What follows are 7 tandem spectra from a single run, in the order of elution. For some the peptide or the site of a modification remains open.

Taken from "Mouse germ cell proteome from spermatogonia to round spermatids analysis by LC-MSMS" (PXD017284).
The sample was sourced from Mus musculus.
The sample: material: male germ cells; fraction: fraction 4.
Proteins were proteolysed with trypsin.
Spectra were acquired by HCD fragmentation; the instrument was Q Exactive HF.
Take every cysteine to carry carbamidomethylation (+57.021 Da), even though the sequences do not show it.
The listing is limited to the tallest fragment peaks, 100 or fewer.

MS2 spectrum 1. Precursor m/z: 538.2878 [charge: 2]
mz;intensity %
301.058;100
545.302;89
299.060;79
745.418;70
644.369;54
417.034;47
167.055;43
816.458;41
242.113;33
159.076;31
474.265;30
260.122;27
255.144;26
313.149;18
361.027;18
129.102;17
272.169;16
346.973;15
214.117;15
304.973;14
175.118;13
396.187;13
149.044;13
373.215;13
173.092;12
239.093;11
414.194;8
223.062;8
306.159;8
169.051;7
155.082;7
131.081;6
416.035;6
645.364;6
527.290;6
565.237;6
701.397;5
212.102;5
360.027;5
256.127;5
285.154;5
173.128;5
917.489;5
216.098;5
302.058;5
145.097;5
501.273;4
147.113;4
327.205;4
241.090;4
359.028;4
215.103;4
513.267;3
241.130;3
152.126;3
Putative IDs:
1. TSALTQGLER: 30%
Observed mass: 1074.561 Da
Fragment assignments:
175.118 → y1
242.113 → b3-H2O
260.122 → b3
373.215 → b4
474.265 → b5
816.458 → y7

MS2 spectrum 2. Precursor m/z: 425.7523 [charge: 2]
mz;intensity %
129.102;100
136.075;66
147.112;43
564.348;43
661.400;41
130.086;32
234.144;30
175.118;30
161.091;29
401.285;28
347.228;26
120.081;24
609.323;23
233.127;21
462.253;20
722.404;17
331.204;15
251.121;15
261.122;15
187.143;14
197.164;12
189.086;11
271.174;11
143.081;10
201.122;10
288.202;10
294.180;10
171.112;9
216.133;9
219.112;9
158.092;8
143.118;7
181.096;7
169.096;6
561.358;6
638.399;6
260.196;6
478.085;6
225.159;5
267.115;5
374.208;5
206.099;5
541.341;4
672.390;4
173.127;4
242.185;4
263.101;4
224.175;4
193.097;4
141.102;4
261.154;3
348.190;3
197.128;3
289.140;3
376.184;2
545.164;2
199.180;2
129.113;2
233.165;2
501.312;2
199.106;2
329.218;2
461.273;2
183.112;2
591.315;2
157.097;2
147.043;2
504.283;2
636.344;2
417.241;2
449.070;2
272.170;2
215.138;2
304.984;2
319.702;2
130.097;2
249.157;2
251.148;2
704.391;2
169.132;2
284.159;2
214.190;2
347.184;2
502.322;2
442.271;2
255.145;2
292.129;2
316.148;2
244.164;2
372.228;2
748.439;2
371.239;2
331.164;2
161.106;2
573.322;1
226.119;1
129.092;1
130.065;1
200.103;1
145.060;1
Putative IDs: not identified
Observed mass: 849.490 Da

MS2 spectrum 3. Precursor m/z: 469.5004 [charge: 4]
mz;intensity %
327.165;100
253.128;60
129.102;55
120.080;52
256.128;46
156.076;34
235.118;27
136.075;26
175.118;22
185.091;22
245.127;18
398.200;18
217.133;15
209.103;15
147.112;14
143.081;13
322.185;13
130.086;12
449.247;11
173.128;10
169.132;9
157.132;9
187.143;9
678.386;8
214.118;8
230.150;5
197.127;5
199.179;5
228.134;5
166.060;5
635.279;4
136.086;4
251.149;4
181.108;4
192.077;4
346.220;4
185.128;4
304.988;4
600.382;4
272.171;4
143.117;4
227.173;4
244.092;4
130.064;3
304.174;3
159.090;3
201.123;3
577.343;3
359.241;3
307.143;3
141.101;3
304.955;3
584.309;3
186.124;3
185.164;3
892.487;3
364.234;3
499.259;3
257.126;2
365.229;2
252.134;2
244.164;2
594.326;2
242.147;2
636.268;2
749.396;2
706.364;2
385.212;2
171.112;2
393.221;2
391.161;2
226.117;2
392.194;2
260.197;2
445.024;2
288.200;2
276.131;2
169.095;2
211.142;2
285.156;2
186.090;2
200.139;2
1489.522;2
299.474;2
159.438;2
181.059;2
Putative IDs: no reliable match
Observed mass: 1873.972 Da

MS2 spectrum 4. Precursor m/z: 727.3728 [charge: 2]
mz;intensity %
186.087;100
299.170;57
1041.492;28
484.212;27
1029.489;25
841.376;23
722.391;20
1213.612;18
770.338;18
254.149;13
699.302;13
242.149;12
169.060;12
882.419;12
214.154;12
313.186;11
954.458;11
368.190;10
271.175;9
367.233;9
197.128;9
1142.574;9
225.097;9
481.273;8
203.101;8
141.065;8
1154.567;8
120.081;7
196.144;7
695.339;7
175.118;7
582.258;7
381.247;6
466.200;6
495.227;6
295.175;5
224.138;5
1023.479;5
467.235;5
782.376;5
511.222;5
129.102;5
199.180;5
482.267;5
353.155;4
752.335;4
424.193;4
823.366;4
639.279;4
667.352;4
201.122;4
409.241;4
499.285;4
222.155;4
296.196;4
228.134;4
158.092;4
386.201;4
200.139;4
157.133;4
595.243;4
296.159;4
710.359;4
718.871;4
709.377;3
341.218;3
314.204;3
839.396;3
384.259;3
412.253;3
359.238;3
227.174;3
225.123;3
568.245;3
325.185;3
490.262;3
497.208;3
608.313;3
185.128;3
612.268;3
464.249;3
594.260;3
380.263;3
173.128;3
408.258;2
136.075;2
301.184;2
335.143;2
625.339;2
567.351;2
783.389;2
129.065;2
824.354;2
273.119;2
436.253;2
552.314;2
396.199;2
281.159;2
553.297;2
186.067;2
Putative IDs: no peptide assigned
Observed mass: 1452.731 Da
Some peaks fit a peptide that may have been co-isolated: QLAIFCPHEALR (2+), giving y1 175.118, b2 242.149, b3 313.186, y3 359.238, y5 625.339, y6 722.391, y7 882.419, y8 1029.489, y9 1142.574, y10 1213.612

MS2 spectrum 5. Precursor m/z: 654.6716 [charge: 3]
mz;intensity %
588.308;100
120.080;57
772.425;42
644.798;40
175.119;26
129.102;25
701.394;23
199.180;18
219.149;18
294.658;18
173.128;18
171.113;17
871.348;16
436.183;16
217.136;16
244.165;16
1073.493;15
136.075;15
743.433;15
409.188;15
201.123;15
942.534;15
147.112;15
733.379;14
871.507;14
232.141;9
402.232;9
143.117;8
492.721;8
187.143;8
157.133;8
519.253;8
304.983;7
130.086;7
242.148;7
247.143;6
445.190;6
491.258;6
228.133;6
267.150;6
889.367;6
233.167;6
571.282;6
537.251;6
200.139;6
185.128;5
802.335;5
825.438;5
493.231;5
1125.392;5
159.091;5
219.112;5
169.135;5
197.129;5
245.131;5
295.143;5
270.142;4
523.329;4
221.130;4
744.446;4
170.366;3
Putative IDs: unidentified
Observed mass: 1960.993 Da

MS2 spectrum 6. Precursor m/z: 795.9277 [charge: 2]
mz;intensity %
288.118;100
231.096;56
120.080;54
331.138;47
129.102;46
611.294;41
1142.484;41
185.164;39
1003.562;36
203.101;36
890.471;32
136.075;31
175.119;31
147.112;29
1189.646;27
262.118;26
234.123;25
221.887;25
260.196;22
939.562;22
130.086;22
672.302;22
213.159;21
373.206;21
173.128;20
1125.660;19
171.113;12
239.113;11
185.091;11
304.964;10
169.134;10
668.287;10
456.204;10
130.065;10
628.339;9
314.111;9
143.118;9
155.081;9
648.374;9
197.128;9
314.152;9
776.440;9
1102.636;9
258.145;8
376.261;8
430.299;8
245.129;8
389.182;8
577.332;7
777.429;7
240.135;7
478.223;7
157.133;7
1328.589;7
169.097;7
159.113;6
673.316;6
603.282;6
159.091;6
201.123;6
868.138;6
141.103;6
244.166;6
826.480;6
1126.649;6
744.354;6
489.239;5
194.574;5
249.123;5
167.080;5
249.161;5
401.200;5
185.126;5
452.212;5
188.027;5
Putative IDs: unassigned
Observed mass: 1589.841 Da

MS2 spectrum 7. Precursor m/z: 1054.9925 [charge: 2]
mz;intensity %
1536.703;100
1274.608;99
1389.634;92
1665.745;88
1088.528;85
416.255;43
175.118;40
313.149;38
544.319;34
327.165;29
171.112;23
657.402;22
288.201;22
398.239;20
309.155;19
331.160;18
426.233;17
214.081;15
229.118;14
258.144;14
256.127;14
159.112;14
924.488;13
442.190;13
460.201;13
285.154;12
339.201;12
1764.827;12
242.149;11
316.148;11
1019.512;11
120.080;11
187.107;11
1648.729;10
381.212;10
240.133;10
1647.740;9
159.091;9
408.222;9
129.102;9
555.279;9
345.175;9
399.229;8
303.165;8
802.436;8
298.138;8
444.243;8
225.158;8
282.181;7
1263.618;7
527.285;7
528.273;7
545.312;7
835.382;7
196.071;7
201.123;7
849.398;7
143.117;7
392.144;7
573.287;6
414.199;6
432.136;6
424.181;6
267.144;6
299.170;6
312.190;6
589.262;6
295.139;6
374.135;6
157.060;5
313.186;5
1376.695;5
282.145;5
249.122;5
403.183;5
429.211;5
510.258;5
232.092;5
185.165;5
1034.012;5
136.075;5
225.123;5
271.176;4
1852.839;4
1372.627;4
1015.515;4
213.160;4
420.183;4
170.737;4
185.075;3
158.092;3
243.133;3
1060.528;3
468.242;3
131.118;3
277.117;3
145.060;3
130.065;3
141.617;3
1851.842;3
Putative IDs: none found
Observed mass: 2107.970 Da